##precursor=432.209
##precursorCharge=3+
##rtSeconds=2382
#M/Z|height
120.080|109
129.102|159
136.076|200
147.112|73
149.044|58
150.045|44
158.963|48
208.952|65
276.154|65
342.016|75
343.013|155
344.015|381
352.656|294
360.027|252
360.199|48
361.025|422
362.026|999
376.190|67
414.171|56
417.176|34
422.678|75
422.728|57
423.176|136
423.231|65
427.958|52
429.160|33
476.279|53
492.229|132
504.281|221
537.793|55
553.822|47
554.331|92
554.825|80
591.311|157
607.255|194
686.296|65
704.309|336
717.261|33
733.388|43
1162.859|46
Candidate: KLDFSPDSEEK
Certainty: 0.99
Bonds covered: 6 of 10 | Protein: Beta-catenin-like protein 1 homolog (ctnnbl1, Q9UUK1) | Residues: 456-466 | Taxon: Schizosaccharomyces pombe | Stretches of unproven order: K1-F4, S8-E9
Fragment annotation:
Imm-F	120.080
y1-H2O+	129.102
y1+	147.112
y2+	276.154
y6++	352.656
int(PDSE)	429.160
y4+	492.229
b4+	504.281
b5+	591.311
y5+	607.255
y6-H2O+	686.296
y6+	704.309

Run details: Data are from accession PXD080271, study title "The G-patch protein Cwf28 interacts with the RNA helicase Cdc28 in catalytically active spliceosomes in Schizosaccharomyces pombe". Source species: Schizosaccharomyces pombe. Experimental condition: strain: h- cwf28-TAP::KanMX4; genotype: Cwf28 C-terminally TAP-tagged; material: tandem affinity purification eluate from cells; treatment: bait: Cwf28-TAP; medium: YE + 5S, 32 °C; extract: tandem affinity purification, tryptic digest. The peptides result from digestion with trypsin. Peptides were fragmented with HCD and the spectra were recorded on LTQ Orbitrap Elite.